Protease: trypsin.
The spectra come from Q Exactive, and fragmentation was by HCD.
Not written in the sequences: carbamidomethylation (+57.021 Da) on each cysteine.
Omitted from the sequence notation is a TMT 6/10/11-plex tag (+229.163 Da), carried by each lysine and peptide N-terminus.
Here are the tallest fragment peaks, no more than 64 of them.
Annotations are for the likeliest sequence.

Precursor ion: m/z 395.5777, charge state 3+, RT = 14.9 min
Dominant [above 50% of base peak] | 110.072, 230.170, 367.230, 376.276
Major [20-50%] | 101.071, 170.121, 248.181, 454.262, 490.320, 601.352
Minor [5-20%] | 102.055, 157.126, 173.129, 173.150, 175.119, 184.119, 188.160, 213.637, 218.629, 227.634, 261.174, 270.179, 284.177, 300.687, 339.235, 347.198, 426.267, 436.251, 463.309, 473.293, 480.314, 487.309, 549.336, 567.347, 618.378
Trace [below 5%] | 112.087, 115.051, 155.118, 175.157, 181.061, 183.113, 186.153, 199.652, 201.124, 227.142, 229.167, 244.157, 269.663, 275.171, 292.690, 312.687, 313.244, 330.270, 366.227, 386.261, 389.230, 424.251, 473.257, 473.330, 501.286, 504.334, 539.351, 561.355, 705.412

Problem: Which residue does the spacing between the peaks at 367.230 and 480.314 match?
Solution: Taking the difference yields 113.084, in agreement with leucine or isoleucine (L/I), residue mass 113.084.

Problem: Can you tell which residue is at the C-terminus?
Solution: K, that is, lysine.

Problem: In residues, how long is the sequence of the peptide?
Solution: The peptide has 7 residues.

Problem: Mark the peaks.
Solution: 376.276 y1 +K, 504.334 y2 +Q, 561.355 y3 +G, 618.378 y4 +G, 705.412 y5 +S, 367.230 b1 +H, 184.119 b1 2+, 480.314 b2 +L, 567.347 b3 +S, 284.177 b3 2+, 312.687 b4 2+ +G, 487.309 y2-NH3, 244.157 y2-NH3 2+, 601.352 y4-NH3, 549.336 b3-H2O, 275.171 b3-H2O 2+, 339.235 a1, 539.351 a3, 115.051 int(GG), 173.129 int(LS-CO), 183.113 int(LS-H2O), 201.124 int(LS), 101.071 Q immonium, 110.072 H immonium, 230.170 whole tag

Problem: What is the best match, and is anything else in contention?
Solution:
1. HLSGGQK | very high

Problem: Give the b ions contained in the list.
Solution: b1, b2, b3 and b4.

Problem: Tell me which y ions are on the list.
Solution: y1, y2, y3, y4 and y5.